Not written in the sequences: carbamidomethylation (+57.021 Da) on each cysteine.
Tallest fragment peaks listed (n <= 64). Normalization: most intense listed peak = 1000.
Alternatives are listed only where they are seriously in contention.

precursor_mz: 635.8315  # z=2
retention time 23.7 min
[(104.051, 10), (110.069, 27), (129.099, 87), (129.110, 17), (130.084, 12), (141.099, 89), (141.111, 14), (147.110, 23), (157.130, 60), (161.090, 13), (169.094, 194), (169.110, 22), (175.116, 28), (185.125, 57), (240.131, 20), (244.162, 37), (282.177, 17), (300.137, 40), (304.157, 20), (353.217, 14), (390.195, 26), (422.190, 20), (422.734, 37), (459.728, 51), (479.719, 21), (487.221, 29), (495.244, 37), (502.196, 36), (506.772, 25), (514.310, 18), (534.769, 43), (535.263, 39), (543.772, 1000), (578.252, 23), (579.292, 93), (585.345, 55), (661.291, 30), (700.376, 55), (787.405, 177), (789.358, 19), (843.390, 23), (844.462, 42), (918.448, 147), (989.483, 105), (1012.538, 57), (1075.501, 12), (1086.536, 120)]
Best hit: LAPAMSDANRPK (99%)
Mods: none
Precursor mass error: -1.2 ppm
Intensity explained: 69%
Bond coverage: 9 of 11
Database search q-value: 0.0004
Explained peaks: [(104.05, "immonium M"), (130.08, "y1-NH3"), (185.13, "b2"), (244.16, "y2"), (282.18, "b3"), (300.14, "internal PAM"), (353.22, "b4"), (459.73, "y8^2"), (495.24, "y9^2"), (502.20, "internal PAMSD"), (514.31, "y4"), (534.77, "y10-H2O^2"), (535.26, "y10-NH3^2"), (543.77, "y10^2"), (579.29, "y11^2"), (585.35, "y5"), (700.38, "y6"), (787.41, "y7"), (918.45, "y8"), (989.48, "y9"), (1086.54, "y10")]

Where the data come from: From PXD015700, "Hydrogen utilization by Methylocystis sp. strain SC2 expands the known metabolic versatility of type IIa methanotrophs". Sample source (organism): Methylocystis hydrogenophila. The sample: strain: SC2; material: cells. Proteolysis was carried out with trypsin. MS used: Q Exactive.